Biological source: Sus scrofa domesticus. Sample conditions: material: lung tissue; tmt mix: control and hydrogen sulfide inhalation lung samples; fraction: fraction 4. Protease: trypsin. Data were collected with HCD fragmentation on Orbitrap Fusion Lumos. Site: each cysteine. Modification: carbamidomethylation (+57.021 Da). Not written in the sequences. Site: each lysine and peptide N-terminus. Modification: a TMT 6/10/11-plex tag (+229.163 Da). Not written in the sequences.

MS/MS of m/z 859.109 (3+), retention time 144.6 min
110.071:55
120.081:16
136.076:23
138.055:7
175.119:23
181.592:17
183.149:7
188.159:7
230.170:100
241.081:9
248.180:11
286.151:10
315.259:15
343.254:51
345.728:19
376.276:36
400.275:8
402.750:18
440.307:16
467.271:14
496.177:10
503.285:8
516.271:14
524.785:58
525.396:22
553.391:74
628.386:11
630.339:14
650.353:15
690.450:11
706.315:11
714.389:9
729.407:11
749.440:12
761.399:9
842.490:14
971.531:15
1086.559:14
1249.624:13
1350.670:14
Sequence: IPIHNEDITYDELVLM[Oxidation]MQR (possible, 55%); or IPIHNEDITYDELVLMM[Oxidation]QR (unlikely, 35%)
Precursor neutral mass: 2574.305 Da
Peak labels, assuming the first: 230.170 tag ion; 553.391 b3; 524.785 b7^2; 110.071 Imm-H; 343.254 b1; 136.076 Imm-Y; 175.119 y1; 525.396 a3; 345.728 b4^2; 402.750 b5^2; 440.307 b2; 971.531 y8-64; 315.259 a1; 467.271 b6^2; 1086.559 y9-64; 630.339 y5-64; 842.490 y7-64; 516.271 b7-17^2; 1350.670 y11-64; 1249.624 y10-64; 729.407 y6-64; 706.315 internal PIHNED; 690.450 b4; 496.177 internal HNED; 286.151 y2-17